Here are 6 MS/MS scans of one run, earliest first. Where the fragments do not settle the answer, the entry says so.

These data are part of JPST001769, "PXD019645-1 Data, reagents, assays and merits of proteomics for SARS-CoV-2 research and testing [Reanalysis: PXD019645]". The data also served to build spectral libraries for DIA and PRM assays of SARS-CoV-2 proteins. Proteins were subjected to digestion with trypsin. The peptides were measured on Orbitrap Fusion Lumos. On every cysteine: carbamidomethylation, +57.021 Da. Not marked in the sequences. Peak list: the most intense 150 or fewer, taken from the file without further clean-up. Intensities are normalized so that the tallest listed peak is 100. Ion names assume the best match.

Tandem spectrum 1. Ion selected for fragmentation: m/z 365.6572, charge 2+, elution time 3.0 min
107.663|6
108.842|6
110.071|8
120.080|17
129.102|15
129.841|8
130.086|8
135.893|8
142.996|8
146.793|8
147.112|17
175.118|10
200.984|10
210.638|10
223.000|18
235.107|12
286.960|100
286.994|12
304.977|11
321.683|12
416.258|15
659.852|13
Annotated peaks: no assignments
Putative peptide: no reliable match

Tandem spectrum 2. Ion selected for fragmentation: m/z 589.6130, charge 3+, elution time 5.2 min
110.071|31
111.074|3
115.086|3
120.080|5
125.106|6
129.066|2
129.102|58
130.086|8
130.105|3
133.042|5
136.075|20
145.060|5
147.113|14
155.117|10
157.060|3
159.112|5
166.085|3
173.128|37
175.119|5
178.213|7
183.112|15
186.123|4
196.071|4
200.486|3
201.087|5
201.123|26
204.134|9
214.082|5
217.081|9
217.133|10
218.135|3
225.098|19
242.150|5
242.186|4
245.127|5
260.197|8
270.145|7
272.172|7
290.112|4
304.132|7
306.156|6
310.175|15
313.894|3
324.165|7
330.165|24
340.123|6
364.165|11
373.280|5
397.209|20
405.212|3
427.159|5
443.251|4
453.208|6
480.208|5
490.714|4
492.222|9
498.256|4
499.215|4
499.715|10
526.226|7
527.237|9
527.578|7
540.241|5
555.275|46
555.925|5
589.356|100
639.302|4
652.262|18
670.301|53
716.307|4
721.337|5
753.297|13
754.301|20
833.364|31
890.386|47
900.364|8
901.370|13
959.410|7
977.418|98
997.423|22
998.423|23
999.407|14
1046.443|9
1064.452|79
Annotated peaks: no assignments
Putative peptide: unidentified

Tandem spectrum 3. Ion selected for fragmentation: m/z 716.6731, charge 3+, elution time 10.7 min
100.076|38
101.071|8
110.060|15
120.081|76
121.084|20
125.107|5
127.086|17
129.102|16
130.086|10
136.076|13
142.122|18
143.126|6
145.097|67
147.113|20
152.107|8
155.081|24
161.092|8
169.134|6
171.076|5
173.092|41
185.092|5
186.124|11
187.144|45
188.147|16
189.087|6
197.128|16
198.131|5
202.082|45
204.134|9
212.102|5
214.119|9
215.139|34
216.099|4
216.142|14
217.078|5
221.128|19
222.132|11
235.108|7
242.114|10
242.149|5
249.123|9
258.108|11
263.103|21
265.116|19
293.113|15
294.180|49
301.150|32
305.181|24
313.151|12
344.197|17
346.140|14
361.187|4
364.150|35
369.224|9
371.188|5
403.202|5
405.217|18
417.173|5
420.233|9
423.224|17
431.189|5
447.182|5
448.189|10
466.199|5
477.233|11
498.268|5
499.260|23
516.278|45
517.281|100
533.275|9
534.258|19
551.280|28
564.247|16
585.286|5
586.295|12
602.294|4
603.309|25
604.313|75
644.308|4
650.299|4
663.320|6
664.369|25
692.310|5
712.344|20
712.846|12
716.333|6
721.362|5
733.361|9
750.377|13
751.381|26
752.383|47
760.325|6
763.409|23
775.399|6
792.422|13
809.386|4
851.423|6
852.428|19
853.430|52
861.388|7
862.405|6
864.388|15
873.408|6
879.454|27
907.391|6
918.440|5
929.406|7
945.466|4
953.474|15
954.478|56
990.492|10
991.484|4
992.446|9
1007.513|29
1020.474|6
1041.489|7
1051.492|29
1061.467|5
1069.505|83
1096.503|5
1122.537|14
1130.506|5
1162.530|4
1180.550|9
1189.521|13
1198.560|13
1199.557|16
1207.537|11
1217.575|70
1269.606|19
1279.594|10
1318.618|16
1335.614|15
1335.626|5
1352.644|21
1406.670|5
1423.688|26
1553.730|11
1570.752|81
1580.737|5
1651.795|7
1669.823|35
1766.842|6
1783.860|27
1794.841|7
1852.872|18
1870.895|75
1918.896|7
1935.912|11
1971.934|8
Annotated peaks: no assignments
Putative peptide: no peptide assigned

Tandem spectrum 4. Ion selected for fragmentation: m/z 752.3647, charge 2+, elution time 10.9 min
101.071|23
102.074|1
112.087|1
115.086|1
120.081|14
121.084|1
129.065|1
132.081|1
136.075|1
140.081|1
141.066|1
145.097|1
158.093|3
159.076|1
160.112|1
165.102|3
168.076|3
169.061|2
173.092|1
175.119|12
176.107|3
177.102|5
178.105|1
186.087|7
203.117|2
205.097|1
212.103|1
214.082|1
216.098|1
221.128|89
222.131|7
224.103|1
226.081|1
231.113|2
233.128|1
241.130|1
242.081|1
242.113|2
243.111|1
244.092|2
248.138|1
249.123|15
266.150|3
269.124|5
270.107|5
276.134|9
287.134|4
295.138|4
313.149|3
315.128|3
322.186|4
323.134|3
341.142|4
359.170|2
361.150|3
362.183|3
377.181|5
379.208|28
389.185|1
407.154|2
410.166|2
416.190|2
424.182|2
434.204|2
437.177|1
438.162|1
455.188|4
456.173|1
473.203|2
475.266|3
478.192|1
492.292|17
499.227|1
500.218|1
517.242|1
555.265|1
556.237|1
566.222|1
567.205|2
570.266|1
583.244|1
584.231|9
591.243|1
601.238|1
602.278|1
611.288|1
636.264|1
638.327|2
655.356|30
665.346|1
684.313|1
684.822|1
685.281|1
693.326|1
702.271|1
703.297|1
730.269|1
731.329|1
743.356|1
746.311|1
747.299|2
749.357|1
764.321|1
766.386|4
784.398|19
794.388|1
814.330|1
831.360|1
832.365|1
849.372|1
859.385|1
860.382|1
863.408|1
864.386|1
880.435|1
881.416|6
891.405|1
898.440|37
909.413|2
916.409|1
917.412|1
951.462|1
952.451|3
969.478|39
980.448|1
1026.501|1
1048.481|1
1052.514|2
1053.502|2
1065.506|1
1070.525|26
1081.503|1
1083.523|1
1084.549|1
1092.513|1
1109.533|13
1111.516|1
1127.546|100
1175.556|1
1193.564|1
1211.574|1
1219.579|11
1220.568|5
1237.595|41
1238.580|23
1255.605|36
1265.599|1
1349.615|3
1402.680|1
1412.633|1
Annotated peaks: no assignments
Putative peptide: none found

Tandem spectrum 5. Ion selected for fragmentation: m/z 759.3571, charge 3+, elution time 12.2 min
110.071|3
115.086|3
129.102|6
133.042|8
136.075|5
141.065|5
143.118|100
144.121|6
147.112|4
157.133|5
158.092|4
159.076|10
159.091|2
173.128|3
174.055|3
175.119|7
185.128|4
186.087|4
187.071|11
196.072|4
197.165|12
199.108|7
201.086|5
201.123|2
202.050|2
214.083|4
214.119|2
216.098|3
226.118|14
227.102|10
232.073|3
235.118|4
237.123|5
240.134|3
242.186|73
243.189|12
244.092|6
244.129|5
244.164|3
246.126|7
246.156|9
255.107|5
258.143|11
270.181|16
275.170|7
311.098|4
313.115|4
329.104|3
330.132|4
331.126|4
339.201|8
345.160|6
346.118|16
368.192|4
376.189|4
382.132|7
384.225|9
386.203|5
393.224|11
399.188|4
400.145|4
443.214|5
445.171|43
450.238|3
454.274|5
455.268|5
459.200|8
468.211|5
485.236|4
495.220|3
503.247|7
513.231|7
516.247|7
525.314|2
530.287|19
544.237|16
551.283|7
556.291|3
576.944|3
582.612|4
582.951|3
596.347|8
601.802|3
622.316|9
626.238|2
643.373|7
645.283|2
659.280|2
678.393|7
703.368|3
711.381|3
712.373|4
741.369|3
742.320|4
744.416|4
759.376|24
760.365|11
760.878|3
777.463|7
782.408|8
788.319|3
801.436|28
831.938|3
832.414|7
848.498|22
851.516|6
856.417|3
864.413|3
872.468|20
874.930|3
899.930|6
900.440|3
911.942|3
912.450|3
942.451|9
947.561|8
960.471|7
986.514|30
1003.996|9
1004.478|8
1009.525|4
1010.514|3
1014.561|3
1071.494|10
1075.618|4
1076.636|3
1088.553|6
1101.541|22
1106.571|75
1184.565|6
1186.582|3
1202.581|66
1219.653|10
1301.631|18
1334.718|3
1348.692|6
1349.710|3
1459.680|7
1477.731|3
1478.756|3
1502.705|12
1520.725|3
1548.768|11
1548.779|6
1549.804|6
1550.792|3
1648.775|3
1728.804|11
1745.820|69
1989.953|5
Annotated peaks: no assignments
Putative peptide: none found

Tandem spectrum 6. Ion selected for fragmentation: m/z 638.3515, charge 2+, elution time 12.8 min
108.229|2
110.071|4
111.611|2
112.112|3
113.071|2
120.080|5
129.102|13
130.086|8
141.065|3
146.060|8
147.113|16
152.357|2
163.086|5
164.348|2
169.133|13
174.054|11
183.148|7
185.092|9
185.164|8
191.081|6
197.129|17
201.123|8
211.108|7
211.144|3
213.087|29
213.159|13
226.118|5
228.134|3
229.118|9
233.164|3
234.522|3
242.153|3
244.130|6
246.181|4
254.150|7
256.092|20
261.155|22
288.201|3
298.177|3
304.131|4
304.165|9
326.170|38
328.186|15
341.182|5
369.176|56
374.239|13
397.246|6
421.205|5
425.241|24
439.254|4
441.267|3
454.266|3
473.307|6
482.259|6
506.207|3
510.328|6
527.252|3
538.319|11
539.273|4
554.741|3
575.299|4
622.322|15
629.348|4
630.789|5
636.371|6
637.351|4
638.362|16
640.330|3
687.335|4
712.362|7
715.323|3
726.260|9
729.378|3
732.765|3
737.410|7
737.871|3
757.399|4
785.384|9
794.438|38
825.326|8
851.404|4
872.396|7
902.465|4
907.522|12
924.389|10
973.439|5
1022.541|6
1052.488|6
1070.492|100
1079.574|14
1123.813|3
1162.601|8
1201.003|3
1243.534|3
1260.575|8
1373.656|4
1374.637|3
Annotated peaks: no assignments
Putative peptide: none found